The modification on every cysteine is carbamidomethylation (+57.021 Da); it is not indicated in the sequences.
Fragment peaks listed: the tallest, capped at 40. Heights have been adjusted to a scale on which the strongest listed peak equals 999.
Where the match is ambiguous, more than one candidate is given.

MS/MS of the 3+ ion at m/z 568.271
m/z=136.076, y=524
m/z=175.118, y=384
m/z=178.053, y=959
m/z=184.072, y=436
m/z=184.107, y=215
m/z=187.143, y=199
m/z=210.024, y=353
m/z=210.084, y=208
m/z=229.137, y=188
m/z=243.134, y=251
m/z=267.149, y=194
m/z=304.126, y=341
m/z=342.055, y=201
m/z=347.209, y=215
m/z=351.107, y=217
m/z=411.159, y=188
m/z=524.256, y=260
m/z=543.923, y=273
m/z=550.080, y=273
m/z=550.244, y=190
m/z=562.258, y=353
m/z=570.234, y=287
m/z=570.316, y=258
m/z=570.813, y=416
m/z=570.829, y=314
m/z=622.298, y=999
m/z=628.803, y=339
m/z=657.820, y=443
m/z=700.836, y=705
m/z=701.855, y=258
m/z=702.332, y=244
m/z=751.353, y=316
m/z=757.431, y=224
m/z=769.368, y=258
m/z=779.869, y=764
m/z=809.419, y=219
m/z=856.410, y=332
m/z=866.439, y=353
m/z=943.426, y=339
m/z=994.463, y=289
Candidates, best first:
#1 GSGTSGYVQGNKFNMR | 90%
Chemical formula: C71H111N23O24S | Theoretical neutral mass: 1701.7893 Da | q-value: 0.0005 | Species: Chlamydomonas reinhardtii
Marked peaks: 136.08 (Y immonium) | 175.12 (y1) | 184.07 (b3-H2O) | 550.24 (y4-NH3) | 562.26 (p-H2O³⁺) | 628.80 (y10²⁺) | 700.84 (y12²⁺) | 751.35 (y13²⁺) | 779.87 (y14²⁺) | 809.42 (y6) | 866.44 (y7) | 994.46 (y8)

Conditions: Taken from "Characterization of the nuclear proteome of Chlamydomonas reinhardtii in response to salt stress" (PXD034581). The analysed material came from Chlamydomonas reinhardtii. Conditions of this sample: strain: CC-503 cw92 mt+; material: cells; extract: nuclear proteins; medium: TAP medium; time: 24 h. Peptides were produced with trypsin as the protease. Acquisition instrument: maXis.